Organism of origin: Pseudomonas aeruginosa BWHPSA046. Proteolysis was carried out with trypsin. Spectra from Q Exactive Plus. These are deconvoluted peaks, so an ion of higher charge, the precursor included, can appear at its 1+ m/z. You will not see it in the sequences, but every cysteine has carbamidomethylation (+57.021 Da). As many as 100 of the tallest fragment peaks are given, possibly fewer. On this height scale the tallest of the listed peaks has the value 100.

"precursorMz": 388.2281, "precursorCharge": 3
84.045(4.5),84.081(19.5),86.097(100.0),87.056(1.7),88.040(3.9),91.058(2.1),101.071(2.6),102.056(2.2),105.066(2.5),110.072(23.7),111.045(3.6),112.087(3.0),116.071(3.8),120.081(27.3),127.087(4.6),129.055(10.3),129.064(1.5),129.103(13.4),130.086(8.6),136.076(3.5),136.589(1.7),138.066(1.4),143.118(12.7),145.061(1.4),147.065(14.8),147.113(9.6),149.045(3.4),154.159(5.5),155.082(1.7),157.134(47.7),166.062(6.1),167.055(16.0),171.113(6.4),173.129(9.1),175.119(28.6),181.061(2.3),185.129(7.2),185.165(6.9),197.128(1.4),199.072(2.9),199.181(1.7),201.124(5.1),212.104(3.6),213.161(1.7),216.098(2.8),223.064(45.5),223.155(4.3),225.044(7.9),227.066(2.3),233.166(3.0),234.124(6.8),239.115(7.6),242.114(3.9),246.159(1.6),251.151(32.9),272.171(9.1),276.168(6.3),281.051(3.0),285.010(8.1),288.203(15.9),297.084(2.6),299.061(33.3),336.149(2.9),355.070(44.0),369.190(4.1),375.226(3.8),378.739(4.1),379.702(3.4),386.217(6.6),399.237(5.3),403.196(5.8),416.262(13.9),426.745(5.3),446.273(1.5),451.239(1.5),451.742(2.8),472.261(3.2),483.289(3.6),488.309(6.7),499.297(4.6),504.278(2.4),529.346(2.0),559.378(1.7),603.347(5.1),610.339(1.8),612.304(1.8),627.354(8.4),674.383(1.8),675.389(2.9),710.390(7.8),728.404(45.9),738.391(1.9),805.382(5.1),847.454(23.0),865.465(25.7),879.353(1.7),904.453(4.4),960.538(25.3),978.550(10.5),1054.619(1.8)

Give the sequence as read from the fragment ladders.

The precursor m/z of 388.2281 at charge 3+ translates to a neutral mass of 1161.662 Da.

y-ion series, C-terminus onward, starting at 19.018 (water plus a proton):
y1 175.119: +156.101 = R
y2 272.171: +97.052 = P
y3 386.217: +114.046 = N
y4 499.297: +113.080 = L/I
y5 627.354: +128.057 = Q
y6 728.404: +101.050 = T
y7 865.465: +137.061 = H
y8 978.550: +113.085 = L/I
What remains between the final y ion and the whole peptide (MH+)? 184.12 = a mass that would fit A + L/I

Partial sequence: [184.12]LHTQLNPR. I and L are not distinguished.

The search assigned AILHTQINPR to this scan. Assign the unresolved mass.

184.12 = AI (calculated 184.121)
The peptide's calculated mass is 1161.662 Da.

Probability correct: 99%
Peak identities: Q-NH3 immonium 84.05, L/I immonium 86.10, N immonium 87.06, Q immonium 101.07, H immonium 110.07, R-NH3 immonium 112.09, y2^2+ 136.59, a2 157.13, y1 175.12, b2 185.13, internal-NP 212.10, internal-LH-CO 223.16, internal-HT 239.12, internal-LH 251.15, y2 272.17, y3-NH3 369.19, y3 386.22, y4 499.30, y5-NH3 610.34, y5 627.35, y6-H2O 710.39, y6 728.40, y7-H2O 847.45, y7 865.47, y8-H2O 960.54, y8 978.55